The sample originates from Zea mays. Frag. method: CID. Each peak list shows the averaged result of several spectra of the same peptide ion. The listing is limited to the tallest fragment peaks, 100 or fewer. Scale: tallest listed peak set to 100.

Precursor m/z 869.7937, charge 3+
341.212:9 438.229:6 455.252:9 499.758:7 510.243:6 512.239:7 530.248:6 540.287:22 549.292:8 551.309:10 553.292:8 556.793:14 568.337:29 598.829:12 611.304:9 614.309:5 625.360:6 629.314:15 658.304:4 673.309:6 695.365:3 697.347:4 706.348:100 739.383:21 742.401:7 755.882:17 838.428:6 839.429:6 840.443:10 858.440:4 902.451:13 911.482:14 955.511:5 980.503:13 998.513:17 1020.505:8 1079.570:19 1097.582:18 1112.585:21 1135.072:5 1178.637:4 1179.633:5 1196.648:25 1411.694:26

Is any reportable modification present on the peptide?
No, there is none to report.

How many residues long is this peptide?
Its length is 27 residues.

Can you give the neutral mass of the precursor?
Result 2606.359 Da; calc: (m/z − 1.00728) × 3.

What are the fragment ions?
- y5, 553.292
- y7, 739.383
- y8, 902.451
- y10, 1112.585
- y10++, 556.793
- y11++, 614.309
- y13, 1411.694
- y13++, 706.348
- y14++, 755.882
- y21++, 1020.505
- b4, 341.212
- b5, 455.252
- b6, 568.337
- b7, 625.360
- b10, 840.443
- b11, 911.482
- b12, 998.513
- b13, 1097.582
- b14, 1196.648
- y9-NH3++, 499.758
- y13-H2O++, 697.347
- b5-NH3, 438.229
- b6-NH3, 551.309
- b8-NH3, 695.365
- b12-H2O, 980.503
- b13-H2O, 1079.570
- b14-H2O, 1178.637
- internal PSDPL, 510.243
- internal PSDPLY, 673.309
- b14-H2O M+1, 1179.633

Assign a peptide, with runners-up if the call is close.
- GAIVNIGSGAASVVPSDPLYSVYAATK: 99%

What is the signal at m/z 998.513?
What appears at m/z 998.513 is b12, namely the first 12 residues (GAIVNIGSGAAS), charge 1+.

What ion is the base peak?
The annotation at m/z 706.348 is y13++, which stands for the last 13 residues (PSDPLYSVYAATK), charge 2+.

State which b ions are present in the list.
b4, b5, b6, b7, b10, b11, b12, b13 and b14.

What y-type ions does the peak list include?
y5, y7, y8, y10, y11, y13, y14 and y21.